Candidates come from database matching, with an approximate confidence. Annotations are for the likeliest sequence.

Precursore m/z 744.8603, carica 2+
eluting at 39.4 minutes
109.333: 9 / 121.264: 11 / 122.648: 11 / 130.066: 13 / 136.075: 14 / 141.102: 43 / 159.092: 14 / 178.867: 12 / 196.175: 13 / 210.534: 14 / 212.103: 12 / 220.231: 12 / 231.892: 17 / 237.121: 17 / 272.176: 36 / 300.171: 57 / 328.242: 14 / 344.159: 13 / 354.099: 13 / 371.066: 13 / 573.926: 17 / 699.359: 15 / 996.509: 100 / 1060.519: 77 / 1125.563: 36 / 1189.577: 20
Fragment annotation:
ion	m/z
y5	699.359
y8 +PTY	1060.519
y9 +E	1189.577
b2 +IW	300.171
y8-CH4SO	996.509
y9-CH4SO	1125.563
a2	272.176
imm(Y)	136.075
imm(W)	159.092
Proposed sequence: IWEPTYTIM[Oxidation]YR
Conf.: 90%
Alternatives: none
Modified residues: oxidation on M9
Monoisotopic mass: 1487.7119 Da
Error: -3.9 ppm
Cleavages seen: 3 of 10
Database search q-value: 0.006
Protein match: E3 ubiquitin-protein ligase HECTD1 (HECTD1, Q9ULT8)
Residues: 1867-1877
Organism: Homo sapiens
Precursor neutral mass: 1487.706 Da
Order not fixed by the main ion series: I1-W2, P4-Y6, T7-R11

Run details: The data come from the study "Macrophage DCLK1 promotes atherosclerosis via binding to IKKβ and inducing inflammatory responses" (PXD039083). Sample organism: Homo sapiens. Conditions of this sample: strain: HEK293T; material: cell lysate immunoprecipitate; genotype: Flag-DCLK1 overexpression; extract: co-immunoprecipitation. Peptides were produced with trypsin as the protease. Instrument and fragmentation method: Q Exactive Plus, HCD.